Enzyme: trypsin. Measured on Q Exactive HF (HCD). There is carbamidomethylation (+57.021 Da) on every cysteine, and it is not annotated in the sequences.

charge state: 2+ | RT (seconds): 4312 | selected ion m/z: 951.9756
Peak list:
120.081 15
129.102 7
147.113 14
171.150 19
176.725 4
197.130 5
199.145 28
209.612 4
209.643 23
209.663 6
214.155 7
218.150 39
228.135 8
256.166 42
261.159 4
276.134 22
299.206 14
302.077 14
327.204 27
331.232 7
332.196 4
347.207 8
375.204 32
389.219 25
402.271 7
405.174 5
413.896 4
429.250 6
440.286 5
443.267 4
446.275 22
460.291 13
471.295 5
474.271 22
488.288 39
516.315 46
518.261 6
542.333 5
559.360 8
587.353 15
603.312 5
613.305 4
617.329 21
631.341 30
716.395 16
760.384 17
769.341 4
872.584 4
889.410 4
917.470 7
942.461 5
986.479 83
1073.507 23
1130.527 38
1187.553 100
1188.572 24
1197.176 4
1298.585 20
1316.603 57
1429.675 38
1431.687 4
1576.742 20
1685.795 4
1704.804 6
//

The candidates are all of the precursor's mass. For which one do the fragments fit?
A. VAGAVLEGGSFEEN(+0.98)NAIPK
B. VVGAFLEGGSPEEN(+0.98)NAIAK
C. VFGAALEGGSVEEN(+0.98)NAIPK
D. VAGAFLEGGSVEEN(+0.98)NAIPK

B fits best. The number of matched b and y ions is 3 for A, 23 for B, 3 for C and 3 for D.

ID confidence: probable
Peak labels:
m/z 120.081: Imm-F
m/z 129.102: y1-H2O
m/z 147.113: y1
m/z 171.150: a2
m/z 199.145: b2
m/z 218.150: y2
m/z 228.135: internal-VGA
m/z 256.166: b3
m/z 261.159: internal-FL
m/z 276.134: internal-GAF
m/z 299.206: a4
m/z 327.204: b4
m/z 331.232: y3
m/z 332.196: internal-AFL
m/z 375.204: internal-VGAF
m/z 389.219: internal-GAFL
m/z 402.271: y4
m/z 446.275: a5
m/z 474.271: b5
m/z 516.315: y5
m/z 559.360: a6
m/z 587.353: b6
m/z 631.341: y6
m/z 716.395: b7
m/z 760.384: y7
m/z 917.470: b10
m/z 986.479: y9
m/z 1073.507: y10
m/z 1130.527: y11
m/z 1187.553: y12
m/z 1298.585: y13-H2O
m/z 1316.603: y13
m/z 1429.675: y14
m/z 1576.742: y15
m/z 1685.795: b17
m/z 1704.804: y17